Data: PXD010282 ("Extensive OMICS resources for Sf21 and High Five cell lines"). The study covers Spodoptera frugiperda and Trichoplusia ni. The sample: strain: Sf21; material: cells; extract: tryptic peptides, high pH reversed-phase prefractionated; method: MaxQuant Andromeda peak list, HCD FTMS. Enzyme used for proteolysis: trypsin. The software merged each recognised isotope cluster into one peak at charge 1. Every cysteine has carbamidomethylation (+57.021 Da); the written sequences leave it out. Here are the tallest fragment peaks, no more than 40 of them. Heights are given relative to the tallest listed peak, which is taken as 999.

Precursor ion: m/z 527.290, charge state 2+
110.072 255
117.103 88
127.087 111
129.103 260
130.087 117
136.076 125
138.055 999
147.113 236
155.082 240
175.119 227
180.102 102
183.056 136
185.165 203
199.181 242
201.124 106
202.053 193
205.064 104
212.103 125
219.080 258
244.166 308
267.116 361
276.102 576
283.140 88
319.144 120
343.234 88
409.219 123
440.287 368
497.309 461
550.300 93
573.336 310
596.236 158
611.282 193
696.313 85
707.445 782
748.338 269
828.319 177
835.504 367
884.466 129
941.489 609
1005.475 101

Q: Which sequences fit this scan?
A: AM[+15.9949]GAPIGPPVK
Conf.: firm, 99%

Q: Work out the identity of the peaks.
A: 129.103 is y1-H2O, 130.087 is y1-NH3, 147.113 is y1, 155.082 is b2-CH4SO, 212.103 is b3-CH4SO, 219.080 is b2, 276.102 is b3, 283.140 is b4-CH4SO, 343.234 is y3, 440.287 is y4, 497.309 is y5, 550.300 is b7-CH4SO, 707.445 is y7, 835.504 is y9

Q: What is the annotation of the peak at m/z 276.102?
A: The ion at m/z 276.102 is b3, corresponding to the first 3 residues (AMG), charge 1+.

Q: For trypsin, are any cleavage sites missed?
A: None were missed.

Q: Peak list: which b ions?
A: b2 and b3.

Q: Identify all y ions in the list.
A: y1, y3, y4, y5, y7 and y9.